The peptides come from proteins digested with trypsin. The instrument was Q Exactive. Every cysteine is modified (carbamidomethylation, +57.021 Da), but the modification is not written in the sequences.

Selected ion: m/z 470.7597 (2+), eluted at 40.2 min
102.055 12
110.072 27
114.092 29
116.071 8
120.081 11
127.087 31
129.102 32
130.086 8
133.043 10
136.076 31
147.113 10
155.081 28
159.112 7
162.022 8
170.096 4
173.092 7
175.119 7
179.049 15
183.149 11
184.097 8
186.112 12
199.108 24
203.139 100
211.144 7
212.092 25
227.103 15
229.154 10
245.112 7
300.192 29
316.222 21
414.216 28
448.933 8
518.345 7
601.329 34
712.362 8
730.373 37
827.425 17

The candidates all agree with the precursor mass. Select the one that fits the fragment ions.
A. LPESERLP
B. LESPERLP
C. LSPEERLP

It's A: LPESERLP. b and y ions matched in the spectrum: 8 for A, 5 for B and 5 for C.

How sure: 99%
Peak identities:
  102.055 Imm-E
  116.071 y1
  183.149 a2
  211.144 b2
  229.154 y2
  414.216 y7(2+)
  601.329 y5
  712.362 b6
  730.373 y6
  827.425 y7